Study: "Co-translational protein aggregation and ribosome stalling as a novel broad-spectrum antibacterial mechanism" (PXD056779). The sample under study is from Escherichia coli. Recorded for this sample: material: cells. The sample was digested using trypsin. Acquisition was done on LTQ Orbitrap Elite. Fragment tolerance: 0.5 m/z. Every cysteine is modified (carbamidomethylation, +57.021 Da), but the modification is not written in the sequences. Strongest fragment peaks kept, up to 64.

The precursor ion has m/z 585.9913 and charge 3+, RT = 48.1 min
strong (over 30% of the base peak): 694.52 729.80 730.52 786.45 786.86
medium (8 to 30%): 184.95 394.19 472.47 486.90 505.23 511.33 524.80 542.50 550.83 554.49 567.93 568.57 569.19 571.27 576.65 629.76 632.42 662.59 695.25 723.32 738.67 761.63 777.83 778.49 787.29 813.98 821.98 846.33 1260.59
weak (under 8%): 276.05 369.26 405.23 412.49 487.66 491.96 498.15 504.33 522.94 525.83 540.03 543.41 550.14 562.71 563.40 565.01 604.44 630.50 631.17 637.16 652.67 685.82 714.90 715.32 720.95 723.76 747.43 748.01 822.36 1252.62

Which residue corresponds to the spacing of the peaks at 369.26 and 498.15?
The observed gap, 128.89, agrees with the residue mass of glutamate (E), 129.04.

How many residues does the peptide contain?
17 amino acid residues.

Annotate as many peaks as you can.
b2 (184.95); y2 (276.05); b4 (369.26); y3 (405.23); b5 (498.15); y4 (504.33); b10++ (505.23); y15+++ (524.80); b11++ (562.71); y12++ (629.76); y6 (632.42); y13++ (694.52); y14-H2O++ (720.95); y14++ (729.80); y7 (747.43); y15++ (786.86); y16++ (821.98); y8 (846.33); b13 (1252.62)

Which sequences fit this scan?
IAIAEGQVKVDGAVETR
Confidence in the match: 99%

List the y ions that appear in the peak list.
y2, y3, y4, y6, y7, y8, y12, y13, y14, y15 and y16.